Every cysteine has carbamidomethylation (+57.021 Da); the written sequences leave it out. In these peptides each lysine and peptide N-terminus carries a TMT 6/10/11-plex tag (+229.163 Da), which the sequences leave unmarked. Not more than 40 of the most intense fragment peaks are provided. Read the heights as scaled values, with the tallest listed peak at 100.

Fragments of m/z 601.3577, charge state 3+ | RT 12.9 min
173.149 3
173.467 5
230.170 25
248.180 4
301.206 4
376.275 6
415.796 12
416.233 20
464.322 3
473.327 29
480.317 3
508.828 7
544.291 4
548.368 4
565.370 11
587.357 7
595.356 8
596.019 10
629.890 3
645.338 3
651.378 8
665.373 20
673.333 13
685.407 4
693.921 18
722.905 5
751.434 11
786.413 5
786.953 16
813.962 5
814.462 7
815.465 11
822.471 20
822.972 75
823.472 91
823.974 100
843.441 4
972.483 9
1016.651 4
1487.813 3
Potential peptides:
1) ADQELGEKPK: high, 99%
Modifications: only the fixed ones | Calculated monoisotopic mass: 1801.0554 Da | Error: -2.3 ppm | Intensity explained: 37% | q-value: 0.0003 | Observed mass: 1801.051 Da | Stretches of unproven order: none
Ions assigned:
376.28 → y1 +K
473.33 → y2 +P
415.80 → y3 2+ +K
480.32 → y4 2+ +E
1016.65 → y5 +G
508.83 → y5 2+
565.37 → y6 2+ +L
629.89 → y7 2+ +E
693.92 → y8 2+ +Q
751.43 → y9 2+ +D
301.21 → b1 +A
416.23 → b2 +D
544.29 → b3 +Q
673.33 → b4 +E
786.41 → b5 +L
843.44 → b6 +G
972.48 → b7 +E
665.37 → b8 2+ +K
685.41 → y8-NH3 2+
645.34 → a4
595.36 → precursor-H2O 3+
230.17 → tag ion

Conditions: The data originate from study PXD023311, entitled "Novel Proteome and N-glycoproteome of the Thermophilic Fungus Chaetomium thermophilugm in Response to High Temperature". The sample analysed here came from Thermochaetoides thermophila. Experimental condition: strain: CGMCC 3.17990; material: mycelium; medium: CCM medium; time: 3 days growth; temperature: 30, 50 and 55 °C mixed in one TMT set; fraction: 11. Enzyme: trypsin. The measurements used Q Exactive Plus as the mass spectrometer and HCD for fragmentation.